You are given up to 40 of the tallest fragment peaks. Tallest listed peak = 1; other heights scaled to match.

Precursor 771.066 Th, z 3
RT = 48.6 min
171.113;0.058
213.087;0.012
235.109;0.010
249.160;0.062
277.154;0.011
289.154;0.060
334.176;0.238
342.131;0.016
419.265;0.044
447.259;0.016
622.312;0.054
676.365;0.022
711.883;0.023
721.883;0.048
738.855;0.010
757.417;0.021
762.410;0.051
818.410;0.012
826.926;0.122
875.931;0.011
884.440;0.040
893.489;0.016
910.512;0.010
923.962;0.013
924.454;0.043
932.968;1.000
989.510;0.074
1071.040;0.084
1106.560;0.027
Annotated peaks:
676.365 y12^2+
711.883 y13^2+
762.410 y14^2+
826.926 y15^2+
884.440 y16^2+
932.968 y17^2+
989.510 y18^2+
1071.040 y19^2+
1106.560 y20^2+
171.113 b2
334.176 b3
447.259 b4
893.489 y8-17
818.410 y15-17^2+
875.931 y16-17^2+
923.962 y17-18^2+
924.454 y17-17^2+
419.265 a4
213.087 int. PD
235.109 int. AY
249.160 int. YI-28
277.154 int. YI
342.131 int. PDE
Top hit: VAYIPDETAAQQNPSPQLRGR
Estimated confidence: near certain, 99%
PTMs: none | Formula: C99H159N31O33 | Intensity explained: 91% | Backbone bonds with an ion: 9 of 20 | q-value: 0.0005 | Order taken from the database: A10-R21

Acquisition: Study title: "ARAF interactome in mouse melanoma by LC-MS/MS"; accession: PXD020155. In terms of species, the sample is from Mus musculus. Sample conditions: strain: NRAS-mutated mouse melanoma cells; material: cultured melanoma cells; medium: HAM F-12 with 10% fetal bovine serum; extract: anti-ARAF immunoprecipitation, on-bead tryptic digest. Digestion enzyme: trypsin. Instrument: Q Exactive HF-X; fragmentation: HCD.